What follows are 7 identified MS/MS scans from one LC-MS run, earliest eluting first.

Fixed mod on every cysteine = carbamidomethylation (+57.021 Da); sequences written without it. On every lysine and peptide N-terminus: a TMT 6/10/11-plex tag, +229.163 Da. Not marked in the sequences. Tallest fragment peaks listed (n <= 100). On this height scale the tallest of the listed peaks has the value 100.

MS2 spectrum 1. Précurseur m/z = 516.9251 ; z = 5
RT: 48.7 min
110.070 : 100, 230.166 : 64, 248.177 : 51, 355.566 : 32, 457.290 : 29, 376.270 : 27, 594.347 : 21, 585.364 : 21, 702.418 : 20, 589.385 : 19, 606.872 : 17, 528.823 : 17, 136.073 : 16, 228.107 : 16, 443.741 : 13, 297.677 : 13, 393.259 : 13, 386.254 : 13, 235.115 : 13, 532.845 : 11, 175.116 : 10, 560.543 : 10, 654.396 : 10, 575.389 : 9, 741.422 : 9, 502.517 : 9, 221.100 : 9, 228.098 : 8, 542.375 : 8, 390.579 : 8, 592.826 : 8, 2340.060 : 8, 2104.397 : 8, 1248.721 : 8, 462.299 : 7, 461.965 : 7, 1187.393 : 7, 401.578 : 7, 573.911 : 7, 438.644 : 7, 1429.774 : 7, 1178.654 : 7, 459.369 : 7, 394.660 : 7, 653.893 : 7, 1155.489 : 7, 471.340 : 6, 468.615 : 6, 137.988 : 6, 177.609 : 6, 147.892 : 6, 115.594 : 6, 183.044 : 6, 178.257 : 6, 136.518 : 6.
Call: AGVHIKLPHLGKHEK, secure
Interpreted peaks: 376.270 is y1, 528.823 is y5++, 585.364 is y6++, 390.579 is y6+++, 653.893 is y7++, 702.418 is y8++, 468.615 is y8+++, 457.290 is b3, 594.347 is b4, 297.677 is b4++, 532.845 is b6++, 355.566 is b6+++, 589.385 is b7++, 393.259 is b7+++, 235.115 is internal PH, 471.340 is internal IK, 110.070 is immonium H, 230.166 is intact tag, 654.396 is y7++ M+1

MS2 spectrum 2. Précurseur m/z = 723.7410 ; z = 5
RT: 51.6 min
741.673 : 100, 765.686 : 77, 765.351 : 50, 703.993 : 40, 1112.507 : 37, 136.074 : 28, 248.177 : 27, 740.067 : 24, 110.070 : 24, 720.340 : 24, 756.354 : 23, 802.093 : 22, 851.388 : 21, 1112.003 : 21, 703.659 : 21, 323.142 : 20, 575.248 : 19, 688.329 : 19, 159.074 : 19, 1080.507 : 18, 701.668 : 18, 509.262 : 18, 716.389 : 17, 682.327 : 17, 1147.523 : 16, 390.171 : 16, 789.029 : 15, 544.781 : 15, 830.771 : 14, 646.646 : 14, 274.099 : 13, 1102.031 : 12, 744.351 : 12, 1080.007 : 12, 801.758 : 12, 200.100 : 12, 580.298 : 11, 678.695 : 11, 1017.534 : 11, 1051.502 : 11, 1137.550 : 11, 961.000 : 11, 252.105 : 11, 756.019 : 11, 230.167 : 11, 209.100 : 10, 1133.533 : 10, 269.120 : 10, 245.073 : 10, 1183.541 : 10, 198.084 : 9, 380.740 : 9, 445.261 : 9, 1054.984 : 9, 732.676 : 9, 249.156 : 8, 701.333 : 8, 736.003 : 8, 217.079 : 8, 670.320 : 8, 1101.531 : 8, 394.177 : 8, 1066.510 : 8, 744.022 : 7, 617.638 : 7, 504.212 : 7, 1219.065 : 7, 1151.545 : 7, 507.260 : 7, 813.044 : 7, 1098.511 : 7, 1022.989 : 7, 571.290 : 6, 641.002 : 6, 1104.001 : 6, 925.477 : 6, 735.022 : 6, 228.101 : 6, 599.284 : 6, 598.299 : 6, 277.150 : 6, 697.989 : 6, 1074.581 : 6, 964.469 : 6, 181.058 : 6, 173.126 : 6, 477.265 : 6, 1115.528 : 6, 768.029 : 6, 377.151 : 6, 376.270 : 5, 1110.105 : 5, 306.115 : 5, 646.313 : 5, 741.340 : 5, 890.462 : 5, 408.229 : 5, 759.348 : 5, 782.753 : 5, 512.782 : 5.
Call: RAEM(ox)NGLAAQGRYEGSGDGGAAAQSLYIANHAY, secure
Interpreted peaks: 390.171 is y3, 504.212 is y4, 575.248 is y5, 688.329 is y6, 851.388 is y7, 964.469 is y8, 1051.502 is y9, 509.262 is b7++, 544.781 is b8++, 580.298 is b9++, 598.299 is b14+++, 646.313 is b16+++, 1054.984 is b18++, 703.659 is b18+++, 1112.003 is b20++, 741.673 is b20+++, 1147.523 is b21++, 765.351 is b21+++, 789.029 is b22+++, 571.290 is b9-H2O++, 720.340 is precursor-NH3^5, 200.100 is internal GAA, 274.099 is internal EGS, 323.142 is internal ANH, 394.177 is internal ANHA, 477.265 is internal SLYI, 110.070 is immonium H, 136.074 is immonium Y, 230.167 is intact tag, 703.993 is b18+++ M+1, 765.686 is b21+++ M+1, 1112.507 is b20++ M+1

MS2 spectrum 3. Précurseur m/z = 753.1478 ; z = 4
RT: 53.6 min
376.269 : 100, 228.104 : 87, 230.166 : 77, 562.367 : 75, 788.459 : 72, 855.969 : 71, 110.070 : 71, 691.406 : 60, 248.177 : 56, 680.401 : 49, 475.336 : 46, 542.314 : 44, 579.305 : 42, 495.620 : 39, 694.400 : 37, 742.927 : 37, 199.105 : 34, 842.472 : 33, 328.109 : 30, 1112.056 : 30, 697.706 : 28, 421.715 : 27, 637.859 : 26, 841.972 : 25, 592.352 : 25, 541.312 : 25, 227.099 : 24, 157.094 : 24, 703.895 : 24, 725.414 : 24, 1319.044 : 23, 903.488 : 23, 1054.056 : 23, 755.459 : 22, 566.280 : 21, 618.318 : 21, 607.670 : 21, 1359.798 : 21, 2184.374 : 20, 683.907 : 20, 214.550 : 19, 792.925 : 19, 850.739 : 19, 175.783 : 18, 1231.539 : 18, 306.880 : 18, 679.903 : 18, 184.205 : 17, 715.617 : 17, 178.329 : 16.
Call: ERKLECLPPEPSPDDPESVK, secure
Interpreted peaks: 376.269 is y1, 475.336 is y2, 562.367 is y3, 691.406 is y4, 788.459 is y5, 903.488 is y6, 637.859 is b6++, 694.400 is b7++, 742.927 is b8++, 495.620 is b8+++, 855.969 is b10++, 1054.056 is b14++, 328.109 is internal PDD, 230.166 is intact tag

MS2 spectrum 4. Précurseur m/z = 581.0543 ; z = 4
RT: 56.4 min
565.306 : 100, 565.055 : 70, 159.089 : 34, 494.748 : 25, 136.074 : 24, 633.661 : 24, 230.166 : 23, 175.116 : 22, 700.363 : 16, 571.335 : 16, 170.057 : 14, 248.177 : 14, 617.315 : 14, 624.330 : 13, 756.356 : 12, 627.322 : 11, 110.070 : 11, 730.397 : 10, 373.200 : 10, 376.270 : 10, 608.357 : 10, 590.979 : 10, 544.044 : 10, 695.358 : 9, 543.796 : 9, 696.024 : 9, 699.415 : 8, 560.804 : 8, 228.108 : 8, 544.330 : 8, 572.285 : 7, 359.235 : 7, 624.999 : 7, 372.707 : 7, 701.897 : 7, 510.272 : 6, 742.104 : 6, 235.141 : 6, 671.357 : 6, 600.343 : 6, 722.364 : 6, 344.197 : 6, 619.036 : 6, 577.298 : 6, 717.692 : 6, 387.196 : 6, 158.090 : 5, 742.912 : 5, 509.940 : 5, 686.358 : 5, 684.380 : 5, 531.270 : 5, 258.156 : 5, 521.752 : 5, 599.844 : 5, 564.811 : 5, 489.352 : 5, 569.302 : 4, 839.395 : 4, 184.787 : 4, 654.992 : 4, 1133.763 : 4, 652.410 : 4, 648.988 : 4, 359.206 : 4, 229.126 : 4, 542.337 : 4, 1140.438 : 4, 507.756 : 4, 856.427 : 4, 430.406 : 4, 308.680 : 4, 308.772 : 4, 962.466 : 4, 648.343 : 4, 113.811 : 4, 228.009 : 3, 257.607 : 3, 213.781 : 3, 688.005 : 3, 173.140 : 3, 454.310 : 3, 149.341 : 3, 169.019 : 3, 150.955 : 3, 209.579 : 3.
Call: EREEM(ox)WQKIEELAR, secure
Interpreted peaks: 175.116 is y1, 359.235 is y3, 617.315 is y5, 730.397 is y6, 544.330 is y7++, 608.357 is y8++, 359.206 is b1, 258.156 is b2++, 387.196 is b4++, 531.270 is b8+++, 654.992 is b11+++, 158.090 is y1-NH3, 229.126 is y2-NH3, 599.844 is y8-NH3++, 627.322 is b3-NH3, 756.356 is b4-NH3, 856.427 is b5-CH4SO, 565.055 is precursor-CH4SO++++, 159.089 is immonium W, 230.166 is intact tag, 565.306 is precursor-CH4SO++++ M+1, 600.343 is y8-NH3++ M+1

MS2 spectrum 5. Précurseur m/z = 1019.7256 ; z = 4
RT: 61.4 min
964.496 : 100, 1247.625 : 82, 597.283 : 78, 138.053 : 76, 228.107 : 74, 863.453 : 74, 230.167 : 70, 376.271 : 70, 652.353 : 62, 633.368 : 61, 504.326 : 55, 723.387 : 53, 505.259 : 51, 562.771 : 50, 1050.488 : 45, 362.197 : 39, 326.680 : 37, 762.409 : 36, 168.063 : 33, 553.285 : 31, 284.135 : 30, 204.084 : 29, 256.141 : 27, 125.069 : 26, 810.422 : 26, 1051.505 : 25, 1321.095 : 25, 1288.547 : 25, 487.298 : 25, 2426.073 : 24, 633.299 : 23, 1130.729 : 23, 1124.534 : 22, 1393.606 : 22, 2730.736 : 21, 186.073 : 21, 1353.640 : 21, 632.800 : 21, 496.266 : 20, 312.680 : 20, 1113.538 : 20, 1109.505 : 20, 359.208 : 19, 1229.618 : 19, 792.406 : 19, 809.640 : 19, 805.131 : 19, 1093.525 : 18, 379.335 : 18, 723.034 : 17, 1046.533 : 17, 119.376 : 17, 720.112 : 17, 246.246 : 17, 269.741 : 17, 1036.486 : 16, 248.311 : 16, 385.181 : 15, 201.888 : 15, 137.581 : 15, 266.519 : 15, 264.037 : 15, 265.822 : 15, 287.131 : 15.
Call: EHGVASQADSAAPSERFEGPCIDSTPWTTEEQK, secure
Interpreted peaks: 376.271 is y1, 504.326 is y2, 633.368 is y3, 762.409 is y4, 863.453 is y5, 964.496 is y6, 1247.625 is y8, 359.208 is b1, 496.266 is b2, 553.285 is b3, 652.353 is b4, 326.680 is b4++, 723.387 is b5, 362.197 is b5++, 810.422 is b6, 505.259 is b8++, 1124.534 is b9, 562.771 is b9++, 1353.640 is b12, 1321.095 is b23++, 487.298 is y2-NH3, 1229.618 is y8-H2O, 792.406 is b6-H2O, 597.283 is b10-H2O++, 632.800 is b11-H2O++, 633.299 is b11-NH3++, 256.141 is internal PW-CO, 284.135 is internal PW, 287.131 is internal ASQ, 385.181 is internal TPW, 230.167 is intact tag

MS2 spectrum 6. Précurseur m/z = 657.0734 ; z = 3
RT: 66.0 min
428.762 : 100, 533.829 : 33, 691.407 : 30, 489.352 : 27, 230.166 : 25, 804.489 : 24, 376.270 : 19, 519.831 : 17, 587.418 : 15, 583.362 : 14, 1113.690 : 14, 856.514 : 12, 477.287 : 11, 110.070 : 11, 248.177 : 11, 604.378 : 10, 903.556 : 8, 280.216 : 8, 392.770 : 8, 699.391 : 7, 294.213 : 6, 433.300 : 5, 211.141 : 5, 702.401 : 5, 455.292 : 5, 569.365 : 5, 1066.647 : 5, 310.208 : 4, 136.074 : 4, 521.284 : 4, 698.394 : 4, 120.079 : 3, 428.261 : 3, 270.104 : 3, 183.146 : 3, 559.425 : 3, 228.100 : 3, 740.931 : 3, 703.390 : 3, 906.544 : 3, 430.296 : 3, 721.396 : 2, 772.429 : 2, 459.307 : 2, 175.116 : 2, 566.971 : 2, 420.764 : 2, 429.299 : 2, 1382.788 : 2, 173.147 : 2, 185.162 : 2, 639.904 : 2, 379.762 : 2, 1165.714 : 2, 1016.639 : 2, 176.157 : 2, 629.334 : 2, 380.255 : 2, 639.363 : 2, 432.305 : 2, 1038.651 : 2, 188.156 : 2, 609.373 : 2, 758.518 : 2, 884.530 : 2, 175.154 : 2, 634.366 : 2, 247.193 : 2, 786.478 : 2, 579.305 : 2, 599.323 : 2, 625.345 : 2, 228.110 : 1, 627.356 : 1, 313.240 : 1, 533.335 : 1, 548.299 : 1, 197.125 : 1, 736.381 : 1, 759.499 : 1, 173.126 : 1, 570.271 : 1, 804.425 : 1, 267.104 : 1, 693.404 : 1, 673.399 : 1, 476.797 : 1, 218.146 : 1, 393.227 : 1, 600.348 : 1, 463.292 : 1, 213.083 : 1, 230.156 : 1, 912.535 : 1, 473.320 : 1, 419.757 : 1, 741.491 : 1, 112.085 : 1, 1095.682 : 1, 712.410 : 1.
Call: KPGDPLVISDIK, secure
Interpreted peaks: 376.270 is y1, 489.352 is y2, 604.378 is y3, 691.407 is y4, 804.489 is y5, 903.556 is y6, 1016.639 is y7, 1113.690 is y8, 1382.788 is y11, 587.418 is b1, 294.213 is b1++, 741.491 is b3, 856.514 is b4, 428.762 is b4++, 477.287 is b5++, 1066.647 is b6, 533.829 is b6++, 1165.714 is b7, 583.362 is b7++, 639.904 is b8++, 740.931 is b10++, 673.399 is y4-H2O, 786.478 is y5-H2O, 1095.682 is y8-H2O, 634.366 is y10-H2O++, 419.757 is b4-H2O++, 559.425 is a1, 1038.651 is a6, 183.146 is internal PL-CO, 211.141 is internal PL, 213.083 is internal DP, 270.104 is internal PGD, 310.208 is internal PLV, 579.305 is internal PGDPLV, 625.345 is internal PLVISD, 230.166 is intact tag

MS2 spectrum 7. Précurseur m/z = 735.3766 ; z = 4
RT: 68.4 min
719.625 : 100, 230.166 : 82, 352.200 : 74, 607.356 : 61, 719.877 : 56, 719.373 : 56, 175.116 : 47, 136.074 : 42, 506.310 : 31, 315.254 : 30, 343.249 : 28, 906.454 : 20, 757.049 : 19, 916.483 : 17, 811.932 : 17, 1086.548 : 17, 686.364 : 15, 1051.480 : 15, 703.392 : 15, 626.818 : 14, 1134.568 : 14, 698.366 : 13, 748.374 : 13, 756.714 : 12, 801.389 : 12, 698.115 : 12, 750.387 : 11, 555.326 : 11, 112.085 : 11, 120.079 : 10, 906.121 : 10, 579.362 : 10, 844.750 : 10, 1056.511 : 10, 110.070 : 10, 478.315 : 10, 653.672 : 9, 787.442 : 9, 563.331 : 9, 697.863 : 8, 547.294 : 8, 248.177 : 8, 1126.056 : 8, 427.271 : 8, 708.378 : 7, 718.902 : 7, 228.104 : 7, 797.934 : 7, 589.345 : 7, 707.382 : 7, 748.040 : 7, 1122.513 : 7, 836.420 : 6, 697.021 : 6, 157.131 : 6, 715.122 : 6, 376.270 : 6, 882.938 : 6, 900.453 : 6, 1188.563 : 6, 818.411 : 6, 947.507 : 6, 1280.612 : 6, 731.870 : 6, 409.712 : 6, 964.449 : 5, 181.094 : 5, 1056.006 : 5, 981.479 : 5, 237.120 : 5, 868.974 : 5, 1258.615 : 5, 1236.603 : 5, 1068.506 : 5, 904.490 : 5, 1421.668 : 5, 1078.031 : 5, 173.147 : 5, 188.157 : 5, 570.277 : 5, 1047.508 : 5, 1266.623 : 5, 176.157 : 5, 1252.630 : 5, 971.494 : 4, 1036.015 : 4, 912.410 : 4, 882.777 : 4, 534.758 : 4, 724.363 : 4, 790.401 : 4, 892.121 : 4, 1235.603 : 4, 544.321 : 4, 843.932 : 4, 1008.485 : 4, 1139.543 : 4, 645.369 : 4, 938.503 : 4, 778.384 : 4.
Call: IYTPM(ox)EYKGELASYDMQLRR, secure
Interpreted peaks: 175.116 is y1, 703.392 is y5, 352.200 is y5++, 818.411 is y6, 409.712 is y6++, 981.479 is y7, 1068.506 is y8, 534.758 is y8++, 1139.543 is y9, 570.277 is y9++, 1252.630 is y10, 626.818 is y10++, 653.672 is y14+++, 343.249 is b1, 506.310 is b2, 607.356 is b3, 843.932 is b10++, 427.271 is y3-NH3, 555.326 is y4-NH3, 686.364 is y5-NH3, 801.389 is y6-NH3, 964.449 is y7-NH3, 1051.480 is y8-NH3, 1122.513 is y9-NH3, 1235.603 is y10-NH3, 1421.668 is y12-NH3, 971.494 is y14-NH3++, 1036.015 is y15-NH3++, 589.345 is b3-H2O, 787.442 is b5-CH4SO, 916.483 is b6-CH4SO, 315.254 is a1, 478.315 is a2, 579.362 is a3, 719.373 is precursor-CH4SO++++, 544.321 is internal KGE, 707.382 is internal EYKG, 112.085 is immonium R-NH3, 136.074 is immonium Y, 230.166 is intact tag, 719.625 is precursor-CH4SO++++ M+1, 719.877 is precursor-CH4SO++++ M+2, 1236.603 is y10-NH3 M+1

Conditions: The biological source of the sample is Mus musculus. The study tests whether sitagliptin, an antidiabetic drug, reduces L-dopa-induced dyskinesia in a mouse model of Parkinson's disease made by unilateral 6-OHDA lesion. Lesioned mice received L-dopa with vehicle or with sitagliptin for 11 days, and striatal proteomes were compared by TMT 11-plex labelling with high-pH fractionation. Experimental condition: run type: fraction series; material: striatum; mixed conditions: vehicle + L-dopa and sitagliptin + L-dopa; fraction: fraction 11. Protease used: trypsin. The peptide ions were fragmented by HCD; the mass spectrometer was Orbitrap Exploris 240.